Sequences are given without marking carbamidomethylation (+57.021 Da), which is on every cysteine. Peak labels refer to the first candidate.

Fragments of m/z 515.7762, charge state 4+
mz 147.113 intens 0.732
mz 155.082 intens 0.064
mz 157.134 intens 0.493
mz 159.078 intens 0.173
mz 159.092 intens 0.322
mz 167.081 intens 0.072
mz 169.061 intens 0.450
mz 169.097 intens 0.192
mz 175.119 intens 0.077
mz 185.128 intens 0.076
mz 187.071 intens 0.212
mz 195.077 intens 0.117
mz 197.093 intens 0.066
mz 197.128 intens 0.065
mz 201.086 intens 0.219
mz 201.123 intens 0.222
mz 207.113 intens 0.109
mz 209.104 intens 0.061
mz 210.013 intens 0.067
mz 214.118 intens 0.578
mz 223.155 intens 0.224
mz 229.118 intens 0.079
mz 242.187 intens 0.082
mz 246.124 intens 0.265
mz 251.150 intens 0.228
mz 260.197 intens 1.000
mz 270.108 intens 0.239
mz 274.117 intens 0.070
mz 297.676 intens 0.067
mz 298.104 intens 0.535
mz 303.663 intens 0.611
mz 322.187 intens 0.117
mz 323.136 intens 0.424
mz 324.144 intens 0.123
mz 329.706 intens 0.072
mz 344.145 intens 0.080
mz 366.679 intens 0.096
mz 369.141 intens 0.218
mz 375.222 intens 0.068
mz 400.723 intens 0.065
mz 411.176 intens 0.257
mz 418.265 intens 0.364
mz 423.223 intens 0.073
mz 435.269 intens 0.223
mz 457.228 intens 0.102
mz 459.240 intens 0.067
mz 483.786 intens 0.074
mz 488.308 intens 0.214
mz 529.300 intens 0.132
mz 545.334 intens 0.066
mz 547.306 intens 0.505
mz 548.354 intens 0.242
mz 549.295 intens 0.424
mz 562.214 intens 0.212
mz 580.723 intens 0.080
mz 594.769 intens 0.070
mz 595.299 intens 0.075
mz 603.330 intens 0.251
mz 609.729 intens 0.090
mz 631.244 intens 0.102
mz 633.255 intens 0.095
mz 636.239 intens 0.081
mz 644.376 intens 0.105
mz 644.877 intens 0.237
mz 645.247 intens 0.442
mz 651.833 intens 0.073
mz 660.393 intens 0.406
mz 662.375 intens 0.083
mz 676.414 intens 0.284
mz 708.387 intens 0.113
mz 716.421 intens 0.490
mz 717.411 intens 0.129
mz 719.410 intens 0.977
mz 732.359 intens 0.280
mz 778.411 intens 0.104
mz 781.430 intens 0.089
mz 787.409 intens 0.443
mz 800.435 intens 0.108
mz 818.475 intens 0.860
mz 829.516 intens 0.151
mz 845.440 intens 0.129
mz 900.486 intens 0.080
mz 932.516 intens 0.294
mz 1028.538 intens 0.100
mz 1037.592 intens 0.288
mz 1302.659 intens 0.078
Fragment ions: 147.113 [y1], 159.078 [a2], 159.092 [imm(W)], 169.061 [b2-H2O], 187.071 [b2], 242.187 [y2-H2O], 260.197 [y2], 298.104 [b3-H2O], 322.187 [internal-HLA], 344.145 [internal-DLD], 369.141 [b4-H2O], 375.222 [y3], 411.176 [internal-SWH], 435.269 [internal-LAHI], 457.228 [internal-LDLD], 483.786 [y8++], 488.308 [y4], 603.330 [y5], 644.376 [y11++], 716.421 [y6], 829.516 [y7], 1037.592 [y9]
Peptide: EGEAISWHLAHILDLDLK
Confidence: very strong
Modified residues: none; Molecular formula: C94H146N24O28; Calculated mass: 2059.0738 Da; Error: +0.9 ppm; Explained intensity: 32%; Bond coverage: 11 of 17; From protein: DNA topoisomerase 1 (topA, A0AAX1K4Q7); Location: 104-121; Observed mass: 2059.076 Da; Order not shown by the fragments: E1-G2, E3-W7, H8-L9

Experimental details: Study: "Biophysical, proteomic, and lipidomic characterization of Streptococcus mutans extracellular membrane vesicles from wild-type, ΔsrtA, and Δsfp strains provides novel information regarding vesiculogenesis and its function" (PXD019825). Taxonomy: Streptococcus mutans serotype C. The sample: material: cytoplasmic membrane; medium: Terleckyj defined medium; genotype: wild type. Digested with trypsin. The measurements were made on Q Exactive HF.